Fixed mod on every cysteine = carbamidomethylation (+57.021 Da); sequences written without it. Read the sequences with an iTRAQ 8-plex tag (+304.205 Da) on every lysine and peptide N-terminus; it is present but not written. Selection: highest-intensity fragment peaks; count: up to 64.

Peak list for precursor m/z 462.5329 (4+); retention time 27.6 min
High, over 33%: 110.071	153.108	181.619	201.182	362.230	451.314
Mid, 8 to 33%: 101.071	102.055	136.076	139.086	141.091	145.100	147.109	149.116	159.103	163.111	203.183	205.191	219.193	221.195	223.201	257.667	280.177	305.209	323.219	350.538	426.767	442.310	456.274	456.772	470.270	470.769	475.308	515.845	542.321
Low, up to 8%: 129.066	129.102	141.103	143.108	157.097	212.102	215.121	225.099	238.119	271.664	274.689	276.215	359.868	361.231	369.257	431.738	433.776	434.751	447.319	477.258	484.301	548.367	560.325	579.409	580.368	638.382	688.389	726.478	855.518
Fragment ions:
451.314,y1 +K
442.310,y2++ +K
515.845,y3++ +F
580.368,y4++ +E
362.230,b1 +G
560.325,b3 +PT
688.389,b4 +Q
542.321,b3-H2O
101.071,immonium Q
102.055,immonium E
305.209,tag ion
Sequence: GPTQEFKK
Confidence: very strong
Elemental formula: C63[13C]21H139N20[15N]3O22
Precursor mass error: -3.0 ppm
Share of listed intensity explained: 28%
Precursor neutral mass: 1846.102 Da

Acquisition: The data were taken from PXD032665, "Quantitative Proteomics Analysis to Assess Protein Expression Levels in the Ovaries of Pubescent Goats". Taxonomy: Capra hircus. Sample conditions: strain: Anhui white goat; material: ovary; itraq mix: prepubertal and pubertal ovaries. The peptides come from proteins digested with trypsin. Instrument for these spectra: Q Exactive HF.